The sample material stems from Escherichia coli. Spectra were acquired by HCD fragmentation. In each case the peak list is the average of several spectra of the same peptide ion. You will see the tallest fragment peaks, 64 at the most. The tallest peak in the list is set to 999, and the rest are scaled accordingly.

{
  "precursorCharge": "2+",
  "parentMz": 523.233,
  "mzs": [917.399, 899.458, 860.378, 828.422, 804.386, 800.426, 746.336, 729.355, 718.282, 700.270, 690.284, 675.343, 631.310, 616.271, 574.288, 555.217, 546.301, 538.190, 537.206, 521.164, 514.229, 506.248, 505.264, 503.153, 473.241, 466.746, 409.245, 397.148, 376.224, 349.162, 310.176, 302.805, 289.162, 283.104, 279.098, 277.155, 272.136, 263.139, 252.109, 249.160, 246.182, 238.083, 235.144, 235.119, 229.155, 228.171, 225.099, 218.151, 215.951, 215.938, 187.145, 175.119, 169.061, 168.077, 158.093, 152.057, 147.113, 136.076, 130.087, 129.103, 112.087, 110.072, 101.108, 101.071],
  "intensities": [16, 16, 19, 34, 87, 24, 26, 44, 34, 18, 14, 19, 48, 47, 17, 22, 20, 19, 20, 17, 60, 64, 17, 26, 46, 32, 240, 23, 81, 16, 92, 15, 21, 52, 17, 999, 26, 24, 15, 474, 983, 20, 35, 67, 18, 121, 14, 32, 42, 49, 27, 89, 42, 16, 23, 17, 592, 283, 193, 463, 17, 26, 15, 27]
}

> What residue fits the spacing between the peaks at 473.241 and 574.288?
The separation is 101.047, consistent with threonine (T) at residue mass 101.048.

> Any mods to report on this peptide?
Nope.

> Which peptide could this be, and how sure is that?
  QGNDGTYYK [near certain]

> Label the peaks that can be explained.
101.071 (a_1) | 101.108 (K immonium) | 129.103 (y_1-H2O) | 130.087 (y_1-NH3) | 136.076 (Y immonium) | 147.113 (y_1) | 158.093 (a_2) | 168.077 (b_2-H2O) | 169.061 (b_2-NH3) | 272.136 (a_3) | 283.104 (b_3-NH3) | 310.176 (y_2) | 397.148 (b_4-H2O) | 473.241 (y_3) | 514.229 (precursor-H2O²⁺) | 555.217 (b_6-H2O) | 574.288 (y_4) | 631.310 (y_5) | 718.282 (b_7-H2O) | 746.336 (y_6) | 860.378 (y_7) | 917.399 (y_8)

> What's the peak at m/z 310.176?
m/z 310.176 is assigned as y_2, that is, the last 2 residues (YK), charge 1+.

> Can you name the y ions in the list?
y1, y2, y3, y4, y5, y6, y7 and y8.